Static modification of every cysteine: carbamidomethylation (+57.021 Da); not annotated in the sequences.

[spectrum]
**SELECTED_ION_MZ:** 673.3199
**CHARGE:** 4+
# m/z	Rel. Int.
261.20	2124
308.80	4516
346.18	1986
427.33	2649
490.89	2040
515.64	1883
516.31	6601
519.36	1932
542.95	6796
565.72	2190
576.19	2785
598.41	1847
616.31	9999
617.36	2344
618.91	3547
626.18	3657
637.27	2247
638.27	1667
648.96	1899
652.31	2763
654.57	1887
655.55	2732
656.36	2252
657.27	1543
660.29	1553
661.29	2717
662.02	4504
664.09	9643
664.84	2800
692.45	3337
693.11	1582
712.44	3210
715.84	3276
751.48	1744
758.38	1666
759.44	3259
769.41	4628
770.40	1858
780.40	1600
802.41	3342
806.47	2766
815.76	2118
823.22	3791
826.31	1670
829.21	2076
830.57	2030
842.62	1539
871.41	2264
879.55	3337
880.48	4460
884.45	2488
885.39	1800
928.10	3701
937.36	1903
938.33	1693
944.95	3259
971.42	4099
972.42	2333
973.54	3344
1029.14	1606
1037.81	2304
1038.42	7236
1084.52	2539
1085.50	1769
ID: SIENEITSVDKDGEIEEGEPGSLSR
Match probability: 90%
Formula: C110H180N30O48
Monoisotopic mass: 2689.2566 Da
Share of listed intensity explained: 31%
Observed mass: 2689.250 Da
Peak annotations:
- 308.80: y6++
- 519.36: y5+
- 598.41: y6-H2O+
- 616.31: y6+
- 617.36: y6+ 13C
- 652.31: y12++
- 759.44: b14++
- 769.41: b7-H2O+
- 802.41: y8+
- 815.76: b15++
- 871.41: b16-H2O++
- 880.48: b16++
- 944.95: b17++
- 973.54: b9+ or b18++
- 1029.14: b19-H2O++
- 1038.42: b19++

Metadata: Organism(s): Magallana gigas. The sample: material: gill mitochondria; extract: phosphoprotein-enriched mitochondrial proteins. Digested with trypsin. Low-resolution MS/MS; allow 0.5 m/z on fragment masses.